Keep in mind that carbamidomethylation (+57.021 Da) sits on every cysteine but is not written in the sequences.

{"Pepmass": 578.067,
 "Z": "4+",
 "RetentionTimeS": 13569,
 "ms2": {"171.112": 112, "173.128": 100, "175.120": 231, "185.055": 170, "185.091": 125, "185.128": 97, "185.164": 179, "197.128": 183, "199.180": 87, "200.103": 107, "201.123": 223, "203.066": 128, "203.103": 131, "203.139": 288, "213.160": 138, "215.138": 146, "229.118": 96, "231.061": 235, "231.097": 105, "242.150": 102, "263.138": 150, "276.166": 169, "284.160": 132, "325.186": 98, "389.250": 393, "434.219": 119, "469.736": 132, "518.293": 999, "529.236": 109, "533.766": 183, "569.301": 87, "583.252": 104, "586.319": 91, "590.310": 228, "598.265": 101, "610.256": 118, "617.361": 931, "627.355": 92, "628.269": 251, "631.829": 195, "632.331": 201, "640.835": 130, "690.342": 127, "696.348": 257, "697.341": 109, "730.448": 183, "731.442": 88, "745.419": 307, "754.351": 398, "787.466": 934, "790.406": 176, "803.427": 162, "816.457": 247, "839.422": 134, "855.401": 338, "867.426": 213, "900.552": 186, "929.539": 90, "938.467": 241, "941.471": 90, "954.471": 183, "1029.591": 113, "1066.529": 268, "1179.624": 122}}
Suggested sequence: DDAARPQIAQLTELGLVELTR
Assignment confidence: 99%
Mods: none
Share of listed intensity explained: 70%
Bonds covered: 16 of 20
Observed mass: 2308.239 Da
Residues whose order the peaks leave open: A3-R5, P6-Q7
Peak labels: 518.293 = y4, 787.466 = y7, 617.361 = y5, 754.351 = b7, 389.250 = y3, 1066.529 = b10, 696.348 = b13-H2O²⁺, 938.467 = b9, 231.061 = b2, 175.120 = y1, 590.310 = b11²⁺, 201.123 = int(VE-CO), 867.426 = b8, 632.331 = b12-H2O²⁺+i, 631.829 = b12-H2O²⁺, 900.552 = y8, 533.766 = b10²⁺, 730.448 = y6, 197.128 = int(LT-H2O), 185.164 = int(LV-CO), 790.406 = b15²⁺, 276.166 = y2, 215.138 = int(LT), 213.160 = int(LV), 469.736 = b9²⁺, 203.103 = int(TE-CO), 640.835 = b12²⁺, 203.066 = a2, 1179.624 = b11, 434.219 = b8²⁺, 1029.591 = y9, 171.112 = int(LG), 529.236 = b5, 200.103 = int(AQ), 231.097 = int(TE), 242.150 = int(QI), 185.128 = int(IA), 229.118 = int(VE)

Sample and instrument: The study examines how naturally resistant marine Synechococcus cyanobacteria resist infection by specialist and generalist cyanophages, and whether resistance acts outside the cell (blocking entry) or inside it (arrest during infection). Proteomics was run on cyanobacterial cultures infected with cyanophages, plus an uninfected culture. Digested with trypsin. Setup: Q Exactive, HCD.